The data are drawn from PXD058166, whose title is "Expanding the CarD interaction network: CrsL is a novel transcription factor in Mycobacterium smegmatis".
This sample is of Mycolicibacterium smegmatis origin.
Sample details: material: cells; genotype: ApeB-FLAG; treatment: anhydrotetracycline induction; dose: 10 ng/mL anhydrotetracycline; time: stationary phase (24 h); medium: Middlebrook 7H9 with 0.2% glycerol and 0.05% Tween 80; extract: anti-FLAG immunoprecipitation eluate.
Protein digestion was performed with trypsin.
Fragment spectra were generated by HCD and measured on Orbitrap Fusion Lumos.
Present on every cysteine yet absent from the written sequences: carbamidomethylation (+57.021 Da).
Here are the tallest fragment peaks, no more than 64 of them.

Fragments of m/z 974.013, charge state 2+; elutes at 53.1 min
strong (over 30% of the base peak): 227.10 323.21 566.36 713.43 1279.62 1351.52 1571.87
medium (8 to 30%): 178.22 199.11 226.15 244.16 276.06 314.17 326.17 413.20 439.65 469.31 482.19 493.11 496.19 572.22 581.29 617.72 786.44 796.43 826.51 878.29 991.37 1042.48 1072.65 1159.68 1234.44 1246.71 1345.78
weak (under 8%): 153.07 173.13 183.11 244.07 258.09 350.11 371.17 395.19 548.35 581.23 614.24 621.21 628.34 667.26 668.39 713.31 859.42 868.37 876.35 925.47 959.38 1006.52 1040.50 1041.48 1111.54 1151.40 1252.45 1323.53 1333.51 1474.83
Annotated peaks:
  628.34 y6
  796.43 y8
  925.47 y9
  1040.50 y10
  1111.54 y11
  1279.62 y13
  314.17 b3
  668.39 b6
Likeliest peptide: VDVLQLPAADEPAPGDLAR
Confidence in the match: fairly high
Modifications: none
Theoretical neutral mass: 1946.0109 Da
Protein match: Acyltransferase plsB1 (MSMEI_4586, I7FQL6)
Stretches of unproven order: V1-V3, L4-L6, P7-A8, P12-A13, P14-R19
Probably co-isolated: DCGCKPCICTVPEVSSVFIFPPKPK, 3+, precursor 974.80. Ions: y2 244.16, b2 276.06, y4 469.31, b4 493.11, y5 566.36, b5 621.21, y6 713.43, y7 826.51, b7 878.29, b8 991.37, y9 1072.65, b9 1151.40, y10 1159.68, y11 1246.71, b10 1252.45, y12 1345.78, b11 1351.52, y13 1474.83, y14 1571.87